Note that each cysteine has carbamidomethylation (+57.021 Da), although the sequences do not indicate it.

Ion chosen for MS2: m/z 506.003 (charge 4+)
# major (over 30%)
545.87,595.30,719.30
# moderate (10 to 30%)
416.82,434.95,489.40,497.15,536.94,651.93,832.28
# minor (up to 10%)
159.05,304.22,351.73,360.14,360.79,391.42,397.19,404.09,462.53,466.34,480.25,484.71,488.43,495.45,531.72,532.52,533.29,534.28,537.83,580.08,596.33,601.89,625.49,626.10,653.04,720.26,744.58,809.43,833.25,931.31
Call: DHGGVHDGTTIVLWEWAK [confident]
Formula: C92H133N25O27; Theoretical neutral mass: 2019.9803 Da; Share of listed intensity explained: 84%; Backbone bonds with an ion: 6 of 17; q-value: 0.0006; Precursor neutral mass: 2019.983 Da; Order not shown by the fragments: D1-T10, W16-K18
Assignments:
* 159.05 = immonium W
* 397.19 = b_12(3+)
* 404.09 = y_3
* 416.82 = y_6(2+)
* 434.95 = b_13(3+)
* 480.25 = b_10-H2O(2+)
* 489.40 = b_10(2+)
* 497.15 = b_14(3+)
* 533.29 = y_4
* 534.28 = y_4 iso1
* 536.94 = b_11-H2O(2+)
* 545.87 = b_11(2+)
* 595.30 = b_12(2+)
* 651.93 = b_13(2+)
* 719.30 = y_5
* 720.26 = y_5 iso1
* 809.43 = b_15(2+)
* 832.28 = y_6
* 833.25 = y_6 iso1
* 931.31 = y_7

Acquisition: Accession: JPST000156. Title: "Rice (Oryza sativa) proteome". The material is from Oryza sativa. Experimental condition: material: undifferentiated cultured cells; extract: tryptic digest. For digestion, trypsin was used. Instrument: LTQ Orbitrap. Fragment tolerance: 0.5 m/z.